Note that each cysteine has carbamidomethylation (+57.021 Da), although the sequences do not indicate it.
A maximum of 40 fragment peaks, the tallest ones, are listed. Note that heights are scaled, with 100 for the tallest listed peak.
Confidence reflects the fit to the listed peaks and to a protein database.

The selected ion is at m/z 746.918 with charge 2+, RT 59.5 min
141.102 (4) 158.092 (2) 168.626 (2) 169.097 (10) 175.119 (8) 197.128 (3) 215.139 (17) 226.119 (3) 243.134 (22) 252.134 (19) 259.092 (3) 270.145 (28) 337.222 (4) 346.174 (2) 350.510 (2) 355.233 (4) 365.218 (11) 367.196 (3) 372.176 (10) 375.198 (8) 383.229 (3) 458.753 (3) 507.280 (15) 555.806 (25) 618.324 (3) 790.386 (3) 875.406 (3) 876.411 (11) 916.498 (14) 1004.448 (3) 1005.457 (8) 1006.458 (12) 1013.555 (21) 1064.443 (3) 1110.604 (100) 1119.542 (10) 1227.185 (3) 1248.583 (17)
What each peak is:
mz,ion
1110.604,y10
270.145,b3
555.806,y10²⁺
1013.555,y9
252.134,b3-H2O
215.139,int(TL)
507.280,y9²⁺
916.498,y8
365.218,b4-H2O
169.097,b2
175.119,y1
141.102,a2
355.233,a4
458.753,y8²⁺
197.128,int(TL-H2O)
383.229,b4
158.092,y1-NH3
Matches:
1. PATLPPPAQVQAFR: 90%
Modifications: none; Calculated monoisotopic mass: 1491.8198 Da; Share of listed intensity explained: 68%; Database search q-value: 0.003; Taxon: Mus musculus

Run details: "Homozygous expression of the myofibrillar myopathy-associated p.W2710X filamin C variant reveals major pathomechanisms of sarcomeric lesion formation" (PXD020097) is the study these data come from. Source species: Mus musculus. Experimental condition: material: soleus muscle fiber sarcoplasm, laser-microdissected; extract: tryptic digest. Proteolysis was carried out with trypsin. Spectra from Q Exactive.